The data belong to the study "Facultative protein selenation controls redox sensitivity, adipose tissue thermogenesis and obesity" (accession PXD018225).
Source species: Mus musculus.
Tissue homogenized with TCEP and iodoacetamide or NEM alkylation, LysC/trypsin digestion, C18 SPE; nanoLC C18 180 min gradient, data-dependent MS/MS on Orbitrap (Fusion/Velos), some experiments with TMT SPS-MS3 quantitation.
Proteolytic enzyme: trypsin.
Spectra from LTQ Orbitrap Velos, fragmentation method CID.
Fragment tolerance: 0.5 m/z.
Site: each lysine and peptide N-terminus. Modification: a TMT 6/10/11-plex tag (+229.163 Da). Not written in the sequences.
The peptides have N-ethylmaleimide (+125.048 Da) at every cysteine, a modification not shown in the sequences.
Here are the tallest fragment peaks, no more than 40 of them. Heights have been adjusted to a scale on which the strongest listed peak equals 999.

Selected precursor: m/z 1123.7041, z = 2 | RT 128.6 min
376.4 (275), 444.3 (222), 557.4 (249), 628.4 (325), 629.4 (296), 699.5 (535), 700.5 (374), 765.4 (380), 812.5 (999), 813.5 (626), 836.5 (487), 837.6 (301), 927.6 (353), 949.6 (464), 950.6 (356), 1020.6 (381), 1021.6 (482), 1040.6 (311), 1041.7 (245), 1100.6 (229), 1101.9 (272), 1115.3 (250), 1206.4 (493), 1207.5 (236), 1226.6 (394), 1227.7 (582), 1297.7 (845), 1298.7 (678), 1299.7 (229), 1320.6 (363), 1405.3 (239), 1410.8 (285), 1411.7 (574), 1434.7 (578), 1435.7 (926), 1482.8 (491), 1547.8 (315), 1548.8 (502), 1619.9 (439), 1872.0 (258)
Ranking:
  TLLAHAIAGELDLPILK [high]
Modified residues: only the fixed ones
Formula: C99[13C]8H182N22[15N]2O27
Monoisotopic mass: 2245.3815 Da
Precursor mass error: +5.4 ppm
Backbone bonds with an ion: 11 of 16
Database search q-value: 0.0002
Neutral mass: 2245.394 Da
Order not fixed by the main ion series: T1-L2, G9-E10, P14-K17
Annotated peaks:
444.3,b2
557.4,b3
628.4,b4
699.5,y4
765.4,b5
812.5,y5
813.5,y5 isotope
836.5,b6
837.6,b6 isotope
927.6,y6
949.6,b7
950.6,b7 isotope
1020.6,b8
1040.6,y7
1041.7,y7 isotope
1226.6,y9
1297.7,y10
1298.7,y10 isotope
1410.8,y11
1434.7,b12
1547.8,b13